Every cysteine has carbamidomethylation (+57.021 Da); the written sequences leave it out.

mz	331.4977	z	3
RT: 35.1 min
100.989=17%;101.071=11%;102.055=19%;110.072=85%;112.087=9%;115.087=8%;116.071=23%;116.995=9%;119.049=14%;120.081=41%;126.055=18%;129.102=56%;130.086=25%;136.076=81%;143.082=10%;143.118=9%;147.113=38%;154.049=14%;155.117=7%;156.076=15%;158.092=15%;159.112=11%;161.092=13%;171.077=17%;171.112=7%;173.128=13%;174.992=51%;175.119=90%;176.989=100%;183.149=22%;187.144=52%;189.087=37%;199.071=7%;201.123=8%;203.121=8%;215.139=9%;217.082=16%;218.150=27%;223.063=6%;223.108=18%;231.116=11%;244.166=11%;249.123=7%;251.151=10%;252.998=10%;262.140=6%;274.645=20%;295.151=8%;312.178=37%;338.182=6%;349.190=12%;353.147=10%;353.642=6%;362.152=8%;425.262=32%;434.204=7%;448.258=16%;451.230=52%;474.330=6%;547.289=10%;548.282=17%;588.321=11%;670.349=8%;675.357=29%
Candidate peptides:
1. TSESYLHR	very high, 99%
Mods: none
Explained intensity: 35%
Backbone bonds with an ion: 6 of 7
Residues whose order the peaks leave open: T1-S2
Identified fragments:
100.989=17% = none;101.071=11% = none;102.055=19% = immonium E;110.072=85% = immonium H;112.087=9% = immonium R-NH3;115.087=8% = none;116.071=23% = none;116.995=9% = none;119.049=14% = none;120.081=41% = none;126.055=18% = none;129.102=56% = none;130.086=25% = none;136.076=81% = immonium Y;143.082=10% = none;143.118=9% = none;147.113=38% = none;154.049=14% = none;155.117=7% = none;156.076=15% = none;158.092=15% = y1-NH3;159.112=11% = none;161.092=13% = a2;171.077=17% = b2-H2O;171.112=7% = none;173.128=13% = none;174.992=51% = none;175.119=90% = y1;176.989=100% = none;183.149=22% = none;187.144=52% = none;189.087=37% = b2;199.071=7% = none;201.123=8% = none;203.121=8% = none;215.139=9% = none;217.082=16% = none;218.150=27% = none;223.063=6% = none;223.108=18% = none;231.116=11% = none;244.166=11% = none;249.123=7% = none;251.151=10% = none;252.998=10% = none;262.140=6% = none;274.645=20% = none;295.151=8% = y2-NH3;312.178=37% = y2;338.182=6% = y5(2+);349.190=12% = none;353.147=10% = none;353.642=6% = none;362.152=8% = none;425.262=32% = y3;434.204=7% = none;448.258=16% = none;451.230=52% = none;474.330=6% = none;547.289=10% = none;548.282=17% = none;588.321=11% = y4;670.349=8% = none;675.357=29% = y5

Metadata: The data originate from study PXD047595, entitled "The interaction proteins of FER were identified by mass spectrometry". Source organism: Arabidopsis thaliana. The peptides result from digestion with trypsin. MS2 spectra: HCD, acquired on Q Exactive Plus.